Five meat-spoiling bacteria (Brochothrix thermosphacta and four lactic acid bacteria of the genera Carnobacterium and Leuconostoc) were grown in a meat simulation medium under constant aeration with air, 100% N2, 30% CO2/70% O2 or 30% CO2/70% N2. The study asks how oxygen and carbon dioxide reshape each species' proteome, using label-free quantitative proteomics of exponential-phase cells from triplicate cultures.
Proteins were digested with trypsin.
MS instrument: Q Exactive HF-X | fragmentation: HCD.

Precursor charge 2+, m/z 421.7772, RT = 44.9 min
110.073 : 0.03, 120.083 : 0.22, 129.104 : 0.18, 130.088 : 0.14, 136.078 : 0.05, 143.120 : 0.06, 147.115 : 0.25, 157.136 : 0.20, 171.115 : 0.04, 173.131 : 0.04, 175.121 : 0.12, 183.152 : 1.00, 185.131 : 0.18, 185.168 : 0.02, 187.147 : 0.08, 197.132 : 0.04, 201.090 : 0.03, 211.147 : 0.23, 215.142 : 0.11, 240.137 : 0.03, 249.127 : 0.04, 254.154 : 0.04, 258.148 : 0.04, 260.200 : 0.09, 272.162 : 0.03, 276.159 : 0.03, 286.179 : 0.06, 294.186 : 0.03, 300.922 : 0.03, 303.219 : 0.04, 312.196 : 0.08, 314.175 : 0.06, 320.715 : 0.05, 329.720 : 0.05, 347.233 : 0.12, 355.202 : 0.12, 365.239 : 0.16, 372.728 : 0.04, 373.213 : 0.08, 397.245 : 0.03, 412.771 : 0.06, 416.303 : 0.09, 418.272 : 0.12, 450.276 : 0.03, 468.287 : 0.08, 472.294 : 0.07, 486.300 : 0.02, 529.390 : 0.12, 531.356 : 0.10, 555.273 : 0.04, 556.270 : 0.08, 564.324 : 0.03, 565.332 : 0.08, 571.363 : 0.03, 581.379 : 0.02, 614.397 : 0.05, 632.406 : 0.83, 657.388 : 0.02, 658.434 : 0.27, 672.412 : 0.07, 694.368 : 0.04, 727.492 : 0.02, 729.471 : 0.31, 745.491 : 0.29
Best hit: PITLASIK
Probability: 99%
Alternatives: none
PTMs: none
Theoretical neutral mass: 841.5273 Da
Backbone bonds with an ion: 7 of 7
Residues whose order the peaks leave open: none
Fragment ions:
y1-H2O	129.10
y1-NH3	130.09
y1	147.12
internal LA-CO	157.14
a2	183.15
internal LA	185.13
internal IT-CO	187.15
internal IT-H2O	197.13
b2	211.15
internal IT	215.14
internal LAS-H2O	254.15
y2	260.20
internal LAS	272.16
internal TLA	286.18
b3-H2O	294.19
b3	312.20
y3	347.23
internal TLAS	373.21
parent-H2O^2	412.77
y4	418.27
y5	531.36
y6-H2O	614.40
y6	632.41
y7	745.49